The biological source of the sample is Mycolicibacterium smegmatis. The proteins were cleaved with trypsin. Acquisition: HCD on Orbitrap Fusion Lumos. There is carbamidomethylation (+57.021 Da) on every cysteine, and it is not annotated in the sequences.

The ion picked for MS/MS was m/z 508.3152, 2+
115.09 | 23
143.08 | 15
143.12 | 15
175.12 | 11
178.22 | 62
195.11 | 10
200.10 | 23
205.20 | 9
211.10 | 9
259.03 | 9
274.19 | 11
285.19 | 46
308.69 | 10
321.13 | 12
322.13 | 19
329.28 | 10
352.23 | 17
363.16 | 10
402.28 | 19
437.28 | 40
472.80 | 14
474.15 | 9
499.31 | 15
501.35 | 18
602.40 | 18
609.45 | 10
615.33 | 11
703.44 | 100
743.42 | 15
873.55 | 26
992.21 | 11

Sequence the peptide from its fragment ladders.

Neutral mass 1014.616 Da (precursor m/z 508.3152, 2+).

y series | from C-terminus | start H2O + H+ (19.018):
y1 175.12: +156.10 = R
y2 274.19: +99.07 = V
y3 402.28: +128.09 = K
y4 501.35: +99.07 = V
y5 602.40: +101.05 = T
y6 703.44: +101.04 = T
y8 873.55: +170.11 = possibly A + V, or G + L/I
From the end of the y ladder to the whole peptide (MH+): 142.07 = a gap consistent with A + A

b series read N-terminus first; origin at a proton (1.007):
b2 143.08: +142.07 = a gap consistent with A + A
b3 200.10: +57.02 = G

b 200.10 plus y 703.44 differs from the neutral mass plus two protons by 113.09 = L/I

Together the steps give <142.07>GLTTVKVR, with each open stretch written as its mass. I and L are not distinguished.

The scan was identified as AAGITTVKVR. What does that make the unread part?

142.07: AA, 142.074 by calculation
The whole peptide comes to 1014.619 Da, against 1014.616 measured.

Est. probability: 0.99
Peaks accounted for: 175.12 = y(1) +R; 274.19 = y(2) +V; 402.28 = y(3) +K; 501.35 = y(4) +V; 602.40 = y(5) +T; 703.44 = y(6) +T; 352.23 = y(6)^2; 873.55 = y(8) +GI; 437.28 = y(8)^2; 472.80 = y(9)^2 +A; 143.08 = b(2) +AA; 200.10 = b(3) +G; 115.09 = a(2); 499.31 = parent-18^2